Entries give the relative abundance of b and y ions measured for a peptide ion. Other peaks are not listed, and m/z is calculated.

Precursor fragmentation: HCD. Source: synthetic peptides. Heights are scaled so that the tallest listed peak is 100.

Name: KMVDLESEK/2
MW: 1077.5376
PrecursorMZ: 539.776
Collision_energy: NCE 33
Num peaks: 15
147.113 26 y1
260.143 11 b2
276.155 8 y2
359.211 9 b3
363.187 37 y3
474.238 11 b4
492.230 13 y4
587.322 5 b5
605.314 32 y5
716.365 8 b6
720.341 42 y6
803.397 5 b7
819.409 100 y7
932.439 11 b8
950.450 96 y8

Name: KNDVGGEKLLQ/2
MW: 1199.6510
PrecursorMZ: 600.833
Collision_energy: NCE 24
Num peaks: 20
147.076 80 y1
243.145 10 b2
260.160 44 y2
358.172 26 b3
373.245 7 y3
457.241 23 b4
471.256 25 b9²⁺
501.340 8 y4
527.798 100 b10²⁺
536.785 7 y10²⁺
630.382 2 y5
687.404 6 y6
700.326 12 b7
744.425 42 y7
828.421 14 b8
843.493 19 y8
941.505 24 b9
958.520 16 y9
1054.589 48 b10
1072.563 35 y10

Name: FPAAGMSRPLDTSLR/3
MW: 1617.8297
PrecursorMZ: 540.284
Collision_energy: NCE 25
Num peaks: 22
175.119 3 y1
245.128 15 b2
288.203 1 y2
316.166 7 b3
375.235 1 y3
387.203 5 b4
401.227 1 y7²⁺
409.703 2 b8²⁺
444.224 1 b5
476.283 7 y4
479.277 1 y8²⁺
522.793 5 y9²⁺
572.284 2 b11²⁺
575.265 1 b6
588.314 5 y10²⁺
591.310 1 y5
616.824 40 y11²⁺
652.343 44 y12²⁺
687.862 100 y13²⁺
736.388 26 y14²⁺
801.446 2 y7
818.398 1 b8

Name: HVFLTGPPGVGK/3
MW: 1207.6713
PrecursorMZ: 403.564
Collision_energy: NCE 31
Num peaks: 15
147.113 9 y1
204.134 26 y2
229.142 3 y5²⁺
237.135 39 b2
277.668 29 y6²⁺
303.203 10 y3
360.224 18 y4
384.203 54 b3
457.277 100 y5
497.287 19 b4
536.313 2 y11²⁺
554.330 32 y6
611.351 22 y7
655.356 24 b6
712.399 3 y8

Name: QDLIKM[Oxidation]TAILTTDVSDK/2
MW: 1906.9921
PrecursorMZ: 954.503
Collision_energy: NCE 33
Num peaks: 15
147.113 36 y1
244.093 43 b2
262.140 11 y2
349.172 56 y3
357.177 100 b3
448.240 18 y4
470.261 15 b4
563.267 13 y5
664.315 12 y6
765.362 16 y7
878.447 43 y8
890.474 38 y16²⁺
1062.568 14 y10
1163.615 17 y11
1310.651 32 y12

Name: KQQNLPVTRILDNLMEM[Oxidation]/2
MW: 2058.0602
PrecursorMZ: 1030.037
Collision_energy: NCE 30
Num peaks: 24
166.053 32 y1
257.161 10 b2
295.096 28 y2
385.219 11 b3
426.136 26 y3
499.262 6 b4
539.220 10 y4
612.346 44 b5
646.396 5 b11²⁺
653.263 14 y5
703.909 17 b12²⁺
760.931 25 b13²⁺
808.468 8 b7
817.473 55 b14²⁺
882.993 66 b15²⁺
909.515 5 b8
947.514 100 b16²⁺
965.990 4 y16²⁺
1065.616 5 b9
1178.700 7 b10
1251.607 5 y10
1291.784 12 b11
1406.811 16 b12
1447.728 25 y12

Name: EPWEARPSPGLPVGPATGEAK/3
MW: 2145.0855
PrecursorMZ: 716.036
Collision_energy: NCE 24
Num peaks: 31
147.113 1 y1
218.150 3 y2
227.103 1 b2
337.179 4 y7²⁺
365.690 4 y8²⁺
404.214 1 y4
463.751 100 y10²⁺
505.262 1 y5
520.293 2 y11²⁺
554.265 1 b10²⁺
576.299 1 y6
597.330 4 y13²⁺
610.807 6 b11²⁺
659.333 2 b12²⁺
673.352 19 y7
689.372 2 y15²⁺
708.867 1 b13²⁺
730.373 29 y8
737.378 2 b14²⁺
767.423 3 y16²⁺
802.941 6 y17²⁺
829.441 9 y9
867.463 4 y18²⁺
900.457 1 b18²⁺
926.494 49 y10
960.502 7 y19²⁺
1039.578 1 y11
1096.600 1 y12
1107.522 1 b10
1193.652 1 y13
1220.606 10 b11